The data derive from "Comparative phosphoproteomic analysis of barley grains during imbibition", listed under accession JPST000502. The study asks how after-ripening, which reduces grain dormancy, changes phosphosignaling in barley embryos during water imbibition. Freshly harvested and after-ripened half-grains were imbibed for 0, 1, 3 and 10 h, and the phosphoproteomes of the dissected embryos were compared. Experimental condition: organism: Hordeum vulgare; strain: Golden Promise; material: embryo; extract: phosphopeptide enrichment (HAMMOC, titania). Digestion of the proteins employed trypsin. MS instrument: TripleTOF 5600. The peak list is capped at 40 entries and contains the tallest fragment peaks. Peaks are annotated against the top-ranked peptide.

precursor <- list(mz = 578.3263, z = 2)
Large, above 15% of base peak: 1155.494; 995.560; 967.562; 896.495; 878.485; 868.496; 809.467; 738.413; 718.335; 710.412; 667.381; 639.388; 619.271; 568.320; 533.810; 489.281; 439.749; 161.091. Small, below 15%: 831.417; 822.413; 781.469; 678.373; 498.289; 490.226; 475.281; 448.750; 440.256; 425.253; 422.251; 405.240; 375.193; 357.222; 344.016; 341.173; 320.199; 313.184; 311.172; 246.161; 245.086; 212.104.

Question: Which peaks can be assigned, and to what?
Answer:
161.091  y2 +AA
357.222  b3 +TVR
568.320  b6 +PGG
667.381  b7 +V
738.413  b8 +A
809.467  b9 +A
405.240  b9(2+)
896.495  b10 +S
448.750  b10(2+)
995.560  b11 +V
498.289  b11(2+)
533.810  b12(2+) +A
878.485  b10-18
439.749  b10-18(2+)
489.281  b11-18(2+)
639.388  a7
781.469  a9
868.496  a10
967.562  a11
212.104  int. PGG
311.172  int. PGGV

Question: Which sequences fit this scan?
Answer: TVRPGGVAASVAA, probability 99%

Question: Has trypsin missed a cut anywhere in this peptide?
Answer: No missed sites.

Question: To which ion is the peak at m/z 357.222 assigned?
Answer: m/z 357.222 = b3; the first 3 residues (TVR), charge 1+.

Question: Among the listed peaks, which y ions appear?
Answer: y2.